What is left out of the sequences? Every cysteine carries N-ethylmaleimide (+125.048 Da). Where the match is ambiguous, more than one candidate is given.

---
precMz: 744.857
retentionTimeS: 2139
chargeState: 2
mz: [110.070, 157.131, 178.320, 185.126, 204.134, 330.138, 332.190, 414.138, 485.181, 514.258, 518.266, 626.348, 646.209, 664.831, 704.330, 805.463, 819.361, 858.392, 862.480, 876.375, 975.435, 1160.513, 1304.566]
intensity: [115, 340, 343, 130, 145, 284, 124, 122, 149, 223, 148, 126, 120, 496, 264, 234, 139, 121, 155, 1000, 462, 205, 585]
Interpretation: AISGGQVGDGEWQGK - 0.99
Modified residues: none
Molecular formula: C63H97N19O23
Calculated mass: 1487.7005 Da
Bond coverage: 9 of 14
Residues the ladder does not order: A1-I2, S3-G4, G5-Q6, G10-E11, G14-K15
Annotated peaks: 204.134 -> y2 +GK | 332.190 -> y3 +Q | 518.266 -> y4 +W | 704.330 -> y6 +GE | 819.361 -> y7 +D | 876.375 -> y8 +G | 975.435 -> y9 +V | 1160.513 -> y11 +GQ | 1304.566 -> y13 +SG | 185.126 -> b2 +AI | 514.258 -> b6 | 157.131 -> a2 | 330.138 -> SGGQ internal

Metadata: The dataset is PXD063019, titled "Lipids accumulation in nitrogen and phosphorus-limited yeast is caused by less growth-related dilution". Organisms in this study: Yarrowia lipolytica and Rhodotorula toruloides. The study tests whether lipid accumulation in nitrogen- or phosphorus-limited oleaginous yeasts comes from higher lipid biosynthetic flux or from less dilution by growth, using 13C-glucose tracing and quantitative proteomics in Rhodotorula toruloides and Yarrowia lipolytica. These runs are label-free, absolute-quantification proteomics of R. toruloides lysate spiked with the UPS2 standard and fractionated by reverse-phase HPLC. Sample conditions: strain: IFO0880; material: cells; method: label-free data-dependent acquisition, Orbitrap Fusion Lumos. Digestion enzyme: trypsin. Fragmentation type: HCD.